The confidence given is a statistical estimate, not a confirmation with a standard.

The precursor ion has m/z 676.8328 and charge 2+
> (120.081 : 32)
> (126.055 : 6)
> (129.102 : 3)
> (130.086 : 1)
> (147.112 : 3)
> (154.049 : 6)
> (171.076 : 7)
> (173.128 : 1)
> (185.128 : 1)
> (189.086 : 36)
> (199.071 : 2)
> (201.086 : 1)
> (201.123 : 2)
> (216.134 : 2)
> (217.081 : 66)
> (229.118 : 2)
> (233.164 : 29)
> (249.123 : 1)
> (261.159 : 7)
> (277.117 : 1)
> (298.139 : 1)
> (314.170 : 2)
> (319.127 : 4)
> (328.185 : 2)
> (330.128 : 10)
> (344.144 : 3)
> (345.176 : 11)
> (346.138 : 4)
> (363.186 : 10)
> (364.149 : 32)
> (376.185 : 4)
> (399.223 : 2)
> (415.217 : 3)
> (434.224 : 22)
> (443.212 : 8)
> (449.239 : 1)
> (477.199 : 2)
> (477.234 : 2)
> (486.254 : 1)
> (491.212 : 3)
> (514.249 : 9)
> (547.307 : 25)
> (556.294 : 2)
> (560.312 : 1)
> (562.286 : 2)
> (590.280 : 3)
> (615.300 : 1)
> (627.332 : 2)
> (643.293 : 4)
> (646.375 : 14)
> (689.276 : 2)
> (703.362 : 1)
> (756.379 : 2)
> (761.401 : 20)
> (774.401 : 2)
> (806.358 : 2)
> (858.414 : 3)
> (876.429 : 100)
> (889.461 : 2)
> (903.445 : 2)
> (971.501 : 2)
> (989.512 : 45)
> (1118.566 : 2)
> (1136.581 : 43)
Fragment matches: imm. F at 120.081; y1-H2O at 129.102; y1-NH3 at 130.086; y1 at 147.112; int LA at 185.128; a2 at 189.086; b2-H2O at 199.071; int AE at 201.086; int ID-CO at 201.123; y2-H2O at 216.134; b2 at 217.081; int ID at 229.118; int FI-CO at 233.164; int EF-CO at 249.123; int FI at 261.159; int EF at 277.117; int LAE at 314.170; int DVL at 328.185; int DDV at 330.128; int IDD at 344.144; y3-H2O at 345.176; b3-H2O at 346.138; y3 at 363.186; b3 at 364.149; int FID at 376.185; int DVLA at 399.223; y4 at 434.224; int IDDV at 443.212; a4 at 449.239; b4 at 477.234; y9-H2O++ at 486.254; int FIDD at 491.212; y5 at 547.307; y6 at 646.375; b6-H2O at 689.276; y7 at 761.401; b7 at 806.358; y8-H2O at 858.414; y8 at 876.429; y9-H2O at 971.501; y9 at 989.512; y10-H2O at 1118.566; y10 at 1136.581
Proposed sequence: SEFIDDVLAESK
Estimated probability: 0.99
Mods: none
Molecular formula: C59H93N13O23
Monoisotopic mass: 1351.6507 Da
Precursor mass error: +0.2 ppm
Intensity explained: 90%
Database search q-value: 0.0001
Species: Staphylococcus aureus
Observed mass: 1351.651 Da

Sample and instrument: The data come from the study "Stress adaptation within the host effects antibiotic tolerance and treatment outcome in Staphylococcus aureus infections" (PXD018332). Taxonomy: Staphylococcus aureus. Sample details: extract: insoluble protein fraction, trypsin digest. Protein digestion was performed with trypsin. Spectra were acquired on Q Exactive.